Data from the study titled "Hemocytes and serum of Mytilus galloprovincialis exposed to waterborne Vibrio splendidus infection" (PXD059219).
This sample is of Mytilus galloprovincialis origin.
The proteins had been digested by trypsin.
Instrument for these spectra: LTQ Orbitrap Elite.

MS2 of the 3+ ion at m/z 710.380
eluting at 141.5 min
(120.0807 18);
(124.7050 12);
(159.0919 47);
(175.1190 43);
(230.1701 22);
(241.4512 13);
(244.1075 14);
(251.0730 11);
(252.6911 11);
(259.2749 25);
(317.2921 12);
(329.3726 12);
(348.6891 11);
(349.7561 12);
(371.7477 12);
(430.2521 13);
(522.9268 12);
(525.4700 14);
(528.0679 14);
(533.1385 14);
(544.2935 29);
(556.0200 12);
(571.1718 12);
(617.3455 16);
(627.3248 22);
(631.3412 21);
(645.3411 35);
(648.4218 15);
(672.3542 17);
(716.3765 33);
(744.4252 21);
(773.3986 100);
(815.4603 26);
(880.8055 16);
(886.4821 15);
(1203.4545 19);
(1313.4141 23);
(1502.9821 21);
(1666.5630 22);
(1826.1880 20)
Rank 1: (+229.16)-AENTAGLGQGWAIVEVER (99%)
Monoisotopic mass: 2128.1116 Da; Intensity explained: 54%; Taxon: Mytilus galloprovincialis; Observed mass: 2128.118 Da
Peaks accounted for:
(120.0807 18) "unknown";
(124.7050 12) "unknown";
(159.0919 47) "imm. W";
(175.1190 43) "y1";
(230.1701 22) "intact tag";
(241.4512 13) "unknown";
(244.1075 14) "GW internal";
(251.0730 11) "unknown";
(252.6911 11) "unknown";
(259.2749 25) "unknown";
(317.2921 12) "unknown";
(329.3726 12) "unknown";
(348.6891 11) "unknown";
(349.7561 12) "unknown";
(371.7477 12) "unknown";
(430.2521 13) "b2";
(522.9268 12) "unknown";
(525.4700 14) "unknown";
(528.0679 14) "unknown";
(533.1385 14) "unknown";
(544.2935 29) "b3";
(556.0200 12) "unknown";
(571.1718 12) "unknown";
(617.3455 16) "a4";
(627.3248 22) "b4-H2O";
(631.3412 21) "y5";
(645.3411 35) "b4";
(648.4218 15) "unknown";
(672.3542 17) "unknown";
(716.3765 33) "b5";
(744.4252 21) "y6";
(773.3986 100) "b6";
(815.4603 26) "y7";
(880.8055 16) "unknown";
(886.4821 15) "b7";
(1203.4545 19) "unknown";
(1313.4141 23) "unknown";
(1502.9821 21) "unknown";
(1666.5630 22) "unknown";
(1826.1880 20) "unknown"